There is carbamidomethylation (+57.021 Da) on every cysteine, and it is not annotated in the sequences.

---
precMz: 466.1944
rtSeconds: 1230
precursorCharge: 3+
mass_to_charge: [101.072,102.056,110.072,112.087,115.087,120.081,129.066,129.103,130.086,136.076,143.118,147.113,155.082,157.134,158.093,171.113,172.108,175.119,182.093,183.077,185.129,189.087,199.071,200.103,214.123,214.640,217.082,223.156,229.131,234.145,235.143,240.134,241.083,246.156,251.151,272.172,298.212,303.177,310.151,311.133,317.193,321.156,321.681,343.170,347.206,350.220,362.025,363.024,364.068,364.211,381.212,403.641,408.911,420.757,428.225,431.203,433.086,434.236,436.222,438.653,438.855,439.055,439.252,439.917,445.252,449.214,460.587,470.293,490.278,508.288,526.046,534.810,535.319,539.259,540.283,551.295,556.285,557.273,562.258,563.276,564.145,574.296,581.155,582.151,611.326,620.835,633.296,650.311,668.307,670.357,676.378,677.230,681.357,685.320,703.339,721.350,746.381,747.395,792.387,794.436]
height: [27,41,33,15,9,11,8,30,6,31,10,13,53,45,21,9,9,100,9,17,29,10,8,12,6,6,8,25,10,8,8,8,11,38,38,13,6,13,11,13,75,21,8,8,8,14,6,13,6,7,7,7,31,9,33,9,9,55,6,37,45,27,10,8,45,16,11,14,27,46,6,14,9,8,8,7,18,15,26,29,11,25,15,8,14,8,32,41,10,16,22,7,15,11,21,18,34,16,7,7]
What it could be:
* QAQEAIEEQAAR and an iron(III) ion in place of three protons (+52.911 Da), position not fixed by the fragments - 90%
From protein: Small ribosomal subunit protein uS2 (rpsB, Q0RDQ4) | Protein's organism: Frankia alni | Precursor neutral mass: 1395.561 Da
Identified fragments:
175.119 → y1
246.156 → y2
317.193 → y3
445.252 → y4
574.296 → y5
703.339 → y6
200.103 → b2
581.155 → b5
158.093 → y1-NH3
229.131 → y2-NH3
428.225 → y4-NH3
556.285 → y5-H2O
557.273 → y5-NH3
343.170 → y6-H2O++
182.093 → b2-H2O
183.077 → b2-NH3
310.151 → b3-H2O
311.133 → b3-NH3
101.072 → a1
172.108 → a2
102.056 → immonium E
112.087 → immonium R-NH3

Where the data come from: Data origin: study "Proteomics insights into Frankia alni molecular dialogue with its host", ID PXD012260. Biological source: Frankia alni ACN14a. The sample: strain: ACN14a. Protein cleavage by trypsin. Acquisition instrument: Q Exactive.